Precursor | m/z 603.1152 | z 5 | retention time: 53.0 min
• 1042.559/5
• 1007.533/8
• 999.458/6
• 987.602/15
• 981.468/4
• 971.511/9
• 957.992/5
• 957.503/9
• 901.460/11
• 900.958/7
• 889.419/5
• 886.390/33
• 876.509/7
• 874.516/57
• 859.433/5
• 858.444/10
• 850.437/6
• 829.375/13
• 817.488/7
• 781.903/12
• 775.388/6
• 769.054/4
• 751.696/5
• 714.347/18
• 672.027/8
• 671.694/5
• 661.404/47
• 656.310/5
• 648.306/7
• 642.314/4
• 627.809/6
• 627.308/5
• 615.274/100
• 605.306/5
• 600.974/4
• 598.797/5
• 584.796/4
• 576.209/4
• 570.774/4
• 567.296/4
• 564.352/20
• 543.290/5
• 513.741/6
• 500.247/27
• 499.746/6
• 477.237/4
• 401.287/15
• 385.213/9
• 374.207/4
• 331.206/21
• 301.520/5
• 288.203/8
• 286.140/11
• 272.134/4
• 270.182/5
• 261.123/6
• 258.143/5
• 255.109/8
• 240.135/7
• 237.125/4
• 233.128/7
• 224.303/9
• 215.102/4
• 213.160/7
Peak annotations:
  213.160 IV internal
  215.102 DV internal
  233.128 PY-CO internal
  255.109 b2-NH3
  261.123 PY internal
  270.182 GIV internal
  272.134 b2
  286.140 DGI internal
  288.203 y2
  331.206 y5++
  374.207 PYL internal
  385.213 b3
  401.287 y3
  500.247 b4
  564.352 y4
  567.296 y15+++
  600.974 y16+++
  615.274 b5
  661.404 y5
  671.694 y18+++
  672.027 y18+++ iso1
  714.347 b6
  781.903 y14++
  817.488 y7
  829.375 b7
  850.437 y15++
  874.516 y8
  886.390 b8
  900.958 y16++
  901.460 y16++ iso1
  957.503 y17++
  981.468 b9-H2O
  987.602 y9
Matches:
1) DRLDDVDGIVLTHGHEDHIGGVPYLLR (prob. 99%)
Mods: none
Calculated mass: 3010.5261 Da
Precursor error: +4.5 ppm
Share of listed intensity explained: 75%
Cleavages seen: 19 of 26
Order not fixed by the main ion series: D1-R2, G14-H18, G21-V22, L26-R27

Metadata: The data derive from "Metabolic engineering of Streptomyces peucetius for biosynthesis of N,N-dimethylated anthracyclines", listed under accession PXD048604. The sample was sourced from Streptomyces peucetius subsp. caesius. Digestion protease: trypsin. The spectra come from Q Exactive HF, and fragmentation was by HCD.